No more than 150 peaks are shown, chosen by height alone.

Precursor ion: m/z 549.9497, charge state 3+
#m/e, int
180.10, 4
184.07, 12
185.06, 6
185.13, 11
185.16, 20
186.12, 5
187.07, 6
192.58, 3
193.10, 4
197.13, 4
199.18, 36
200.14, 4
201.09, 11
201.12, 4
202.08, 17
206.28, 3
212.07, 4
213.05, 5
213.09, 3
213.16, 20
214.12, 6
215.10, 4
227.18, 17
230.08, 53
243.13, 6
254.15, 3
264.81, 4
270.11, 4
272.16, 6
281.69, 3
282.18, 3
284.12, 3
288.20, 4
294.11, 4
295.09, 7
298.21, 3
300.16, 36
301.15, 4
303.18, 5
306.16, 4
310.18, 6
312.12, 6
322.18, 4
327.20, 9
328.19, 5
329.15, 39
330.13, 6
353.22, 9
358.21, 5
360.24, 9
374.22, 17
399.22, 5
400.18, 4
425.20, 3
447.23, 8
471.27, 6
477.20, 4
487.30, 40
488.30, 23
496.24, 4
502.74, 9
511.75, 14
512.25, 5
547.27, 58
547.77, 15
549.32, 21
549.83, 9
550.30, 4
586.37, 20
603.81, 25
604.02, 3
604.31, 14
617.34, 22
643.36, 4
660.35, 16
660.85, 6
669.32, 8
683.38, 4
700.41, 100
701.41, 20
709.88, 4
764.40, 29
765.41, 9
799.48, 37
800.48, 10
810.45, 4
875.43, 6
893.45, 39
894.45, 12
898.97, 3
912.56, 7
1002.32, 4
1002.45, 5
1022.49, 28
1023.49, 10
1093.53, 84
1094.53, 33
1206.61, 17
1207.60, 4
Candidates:
1) NDVLIAEEFEQGKR (99%)
Modified residues: none | Molecular formula: C71H114N20O25 | Calculated monoisotopic mass: 1646.8264 Da | Precursor error: +0.5 ppm | Share of listed intensity explained: 60% | Bond coverage: 10 of 13 | Species: Chlorobaculum tepidum | Neutral mass: 1646.827 Da
Ions assigned: 185.13 int. IA; 185.16 int. VL-CO; 186.12 int. GK; 199.18 int. LI-CO; 201.09 int. AE; 202.08 a2+; 212.07 b2-H2O+; 213.05 b2-NH3+; 213.16 int. VL; 215.10 int. DV; 227.18 int. LI; 230.08 b2+; 298.21 int. LIA; 301.15 a3+; 312.12 b3-NH3+; 328.19 int. DVL; 329.15 b3+; 330.13 int. AEE; 360.24 y3+; 425.20 b4-NH3+; 447.23 y7++; 471.27 y4-NH3+; 477.20 int. AEEF; 488.30 y4+; 502.74 y8-H2O++; 511.75 y8++; 512.25 y8++ isotope; 547.27 y9++; 547.77 y9++ isotope; 603.81 y10++; 604.31 y10++ isotope; 617.34 y5+; 660.35 y11++; 660.85 y11++ isotope; 709.88 y12++; 764.40 y6+; 765.41 y6+ isotope; 875.43 y7-H2O+; 893.45 y7+; 894.45 y7+ isotope; 1022.49 y8+; 1023.49 y8+ isotope; 1093.53 y9+; 1094.53 y9+ isotope; 1206.61 y10+

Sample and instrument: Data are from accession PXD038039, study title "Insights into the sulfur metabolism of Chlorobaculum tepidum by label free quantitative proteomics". organism=Chlorobaculum tepidum TLS. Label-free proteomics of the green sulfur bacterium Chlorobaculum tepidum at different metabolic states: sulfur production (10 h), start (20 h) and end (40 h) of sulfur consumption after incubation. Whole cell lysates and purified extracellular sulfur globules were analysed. Conditions of this sample: material: whole cell lysate; time: 40 hours post incubation. The digestion used trypsin. The experiment used HCD for fragmentation.